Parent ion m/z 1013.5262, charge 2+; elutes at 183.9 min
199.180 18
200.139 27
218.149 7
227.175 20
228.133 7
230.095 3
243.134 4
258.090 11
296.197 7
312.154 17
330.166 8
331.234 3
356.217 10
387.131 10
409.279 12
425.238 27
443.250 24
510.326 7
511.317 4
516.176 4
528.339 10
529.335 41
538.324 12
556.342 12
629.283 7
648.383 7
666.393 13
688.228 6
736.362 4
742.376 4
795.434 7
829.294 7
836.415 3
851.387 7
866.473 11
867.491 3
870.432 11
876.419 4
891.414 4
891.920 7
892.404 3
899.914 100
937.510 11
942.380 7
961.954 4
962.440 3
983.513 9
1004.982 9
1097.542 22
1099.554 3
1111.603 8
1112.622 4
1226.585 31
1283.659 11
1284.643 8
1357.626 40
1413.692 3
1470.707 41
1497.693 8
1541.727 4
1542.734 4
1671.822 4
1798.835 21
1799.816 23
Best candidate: LLESILMEC[Carbamidomethyl]AAEHPTIAK
Est. probability: 99%
Modified residues: carbamidomethylation on C9
Formula: C88H148N22O28S2
Intensity explained: 52%
Backbone bonds with an ion: 14 of 17
From protein: Dedicator of cytokinesis protein 2 (DOCK2, Q92608)
Position in protein: 1152-1169
Organism: Homo sapiens
Residues the ladder does not order: P14-T15, A17-K18
Assigned peaks:
199.180 18 a2
200.139 27 y2-H2O
218.149 7 y2
227.175 20 b2
228.133 7 ?
230.095 3 ?
243.134 4 LE internal
258.090 11 ?
296.197 7 ?
312.154 17 LES-H2O internal
330.166 8 LES internal
331.234 3 y3
356.217 10 b3
387.131 10 ?
409.279 12 ?
425.238 27 b4-H2O
443.250 24 b4
510.326 7 ?
511.317 4 ?
516.176 4 ?
528.339 10 ?
529.335 41 y5
538.324 12 b5-H2O
556.342 12 ?
629.283 7 ?
648.383 7 y6-H2O
666.393 13 y6
688.228 6 ?
736.362 4 ?
742.376 4 ?
795.434 7 y7
829.294 7 ?
836.415 3 ?
851.387 7 ?
866.473 11 y8
867.491 3 ?
870.432 11 ?
876.419 4 ?
891.414 4 ?
891.920 7 y16-NH3++
892.404 3 ?
899.914 100 ?
937.510 11 y9
942.380 7 ?
961.954 4 ?
962.440 3 ?
983.513 9 ?
1004.982 9 ?
1097.542 22 y10
1099.554 3 ?
1111.603 8 ?
1112.622 4 ?
1226.585 31 y11
1283.659 11 ?
1284.643 8 ?
1357.626 40 y12
1413.692 3 ?
1470.707 41 y13
1497.693 8 ?
1541.727 4 ?
1542.734 4 ?
1671.822 4 ?
1798.835 21 ?
1799.816 23 ?

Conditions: The specimen is from Homo sapiens. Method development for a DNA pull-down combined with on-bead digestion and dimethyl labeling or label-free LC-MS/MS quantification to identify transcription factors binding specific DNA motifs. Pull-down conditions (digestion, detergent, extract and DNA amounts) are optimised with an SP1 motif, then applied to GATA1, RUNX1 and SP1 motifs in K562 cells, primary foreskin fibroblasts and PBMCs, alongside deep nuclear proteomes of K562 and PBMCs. The sample: material: peripheral blood mononuclear cell nuclear extract; treatment: none (nuclear proteome); extract: nuclear extract, FASP digest; method: label-free, SAX fractionation; fraction: SAX pH 6. The experiment used HCD for fragmentation.